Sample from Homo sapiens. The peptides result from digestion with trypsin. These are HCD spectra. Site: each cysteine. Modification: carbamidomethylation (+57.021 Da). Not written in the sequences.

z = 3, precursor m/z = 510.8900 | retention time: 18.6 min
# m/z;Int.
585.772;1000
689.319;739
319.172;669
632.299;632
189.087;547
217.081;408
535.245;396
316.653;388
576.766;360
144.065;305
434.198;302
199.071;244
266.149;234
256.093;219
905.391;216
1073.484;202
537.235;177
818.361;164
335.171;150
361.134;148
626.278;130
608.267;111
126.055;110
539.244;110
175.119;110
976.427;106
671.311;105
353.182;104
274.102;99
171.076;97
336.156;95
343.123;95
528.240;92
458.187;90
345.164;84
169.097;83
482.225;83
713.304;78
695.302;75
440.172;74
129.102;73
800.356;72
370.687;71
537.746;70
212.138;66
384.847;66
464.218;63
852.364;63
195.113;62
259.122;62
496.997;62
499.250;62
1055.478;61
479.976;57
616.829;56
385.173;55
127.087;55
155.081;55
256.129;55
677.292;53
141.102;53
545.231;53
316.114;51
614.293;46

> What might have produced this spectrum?
DTGSPPASEGPTDGSR, fairly confident, 90%

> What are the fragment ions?
y12++ 585.772 | y7 689.319 | y3 319.172 | y6 632.299 | a2 189.087 | b2 217.081 | y5 535.245 | y6++ 316.653 | y12-H2O++ 576.766 | y4 434.198 | b2-H2O 199.071 | int. PPA 266.149 | b3-H2O 256.093 | y9 905.391 | y11 1073.484 | y8 818.361 | b4 361.134 | b7 626.278 | b7-H2O 608.267 | int. PPASEG 539.244 | y1 175.119 | y10 976.427 | y7-H2O 671.311 | int. SPPA 353.182 | b3 274.102 | y7-H2O++ 336.156 | b4-H2O 343.123 | y11-H2O++ 528.240 | b5 458.187 | y7++ 345.164 | int. PA 169.097 | int. PPASE 482.225 | b8 713.304 | b8-H2O 695.302 | b5-H2O 440.172 | y8-H2O 800.356 | int. PP 195.113 | y5-H2O++ 259.122 | y11-H2O 1055.478 | int. PASE 385.173 | int. GP-CO 127.087 | int. GP 155.081 | int. PAS 256.129 | int. PA-CO 141.102 | y6-H2O 614.293

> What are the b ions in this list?
b2, b3, b4, b5, b7 and b8.

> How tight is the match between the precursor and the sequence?
The m/z should be 510.8937 in theory, so the error is -7.3 ppm.

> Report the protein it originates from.
KICSTOR complex protein ITFG2 (ITFG2, Q969R8), residues 217 to 232.